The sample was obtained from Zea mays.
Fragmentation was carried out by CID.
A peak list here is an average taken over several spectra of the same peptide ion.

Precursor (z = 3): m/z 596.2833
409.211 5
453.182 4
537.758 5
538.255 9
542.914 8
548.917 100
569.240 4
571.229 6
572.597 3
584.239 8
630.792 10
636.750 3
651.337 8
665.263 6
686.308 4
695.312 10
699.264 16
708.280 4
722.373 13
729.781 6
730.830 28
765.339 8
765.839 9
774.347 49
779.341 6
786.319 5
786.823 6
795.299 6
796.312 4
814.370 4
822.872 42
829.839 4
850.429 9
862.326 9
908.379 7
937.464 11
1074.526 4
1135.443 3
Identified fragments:
- y3, 409.211
- y9²⁺, 537.758
- y4, 538.255
- y15³⁺, 548.917
- int PSAEAD, 571.229
- y16³⁺, 572.597
- y11²⁺, 630.792
- y5, 651.337
- y12-H2O²⁺, 686.308
- y12²⁺, 695.312
- y6, 722.373
- y13²⁺, 730.830
- y14-H2O²⁺, 765.339
- y14-NH3²⁺, 765.839
- y14²⁺, 774.347
- y15²⁺, 822.872
- y7, 850.429
- y8, 937.464
- y9, 1074.526
Proposed peptide: AAPSAEADHSQALESFR - 99%
Formula: C75H115N23O28; Intensity explained: 75%